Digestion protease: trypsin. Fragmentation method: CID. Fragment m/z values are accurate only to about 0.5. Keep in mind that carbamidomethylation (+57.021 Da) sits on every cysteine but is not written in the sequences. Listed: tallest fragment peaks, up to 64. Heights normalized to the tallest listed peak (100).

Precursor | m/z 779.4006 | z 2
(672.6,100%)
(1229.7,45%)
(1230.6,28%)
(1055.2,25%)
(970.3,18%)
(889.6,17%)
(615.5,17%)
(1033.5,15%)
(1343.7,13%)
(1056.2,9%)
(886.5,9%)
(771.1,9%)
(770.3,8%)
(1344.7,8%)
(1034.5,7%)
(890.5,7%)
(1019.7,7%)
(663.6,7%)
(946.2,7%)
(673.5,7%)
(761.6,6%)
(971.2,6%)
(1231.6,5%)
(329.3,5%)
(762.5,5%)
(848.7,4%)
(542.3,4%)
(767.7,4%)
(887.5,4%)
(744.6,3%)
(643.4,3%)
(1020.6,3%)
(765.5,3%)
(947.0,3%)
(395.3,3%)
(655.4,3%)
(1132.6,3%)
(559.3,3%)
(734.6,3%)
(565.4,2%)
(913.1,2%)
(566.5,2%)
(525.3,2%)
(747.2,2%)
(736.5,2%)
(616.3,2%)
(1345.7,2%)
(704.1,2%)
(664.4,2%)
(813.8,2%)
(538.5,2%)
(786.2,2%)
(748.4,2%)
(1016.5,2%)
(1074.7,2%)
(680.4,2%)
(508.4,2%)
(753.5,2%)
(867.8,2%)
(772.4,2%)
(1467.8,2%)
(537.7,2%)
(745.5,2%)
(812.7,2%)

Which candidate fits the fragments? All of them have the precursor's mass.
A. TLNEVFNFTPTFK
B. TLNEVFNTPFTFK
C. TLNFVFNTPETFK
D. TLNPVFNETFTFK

Answer: D
In terms of matched b and y ions, the counts are 7 for A, 9 for B, 7 for C and 16 for D.

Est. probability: 99%
Explained peaks: 395.3: y3+ | 542.3: y4+ | 643.4: y5+ | 886.5: y7+ | 1033.5: y8+ | 1132.6: y9+ | 1229.7: y10+ | 615.5: y10++ | 1343.7: y11+ | 672.6: y11++ | 329.3: b3+ | 508.4: b5-NH3+ | 655.4: b6-NH3+ | 770.3: parent-H2O++ | 887.5: y7+ 13C | 1034.5: y8+ 13C | 1230.6: y10+ 13C | 1344.7: y11+ 13C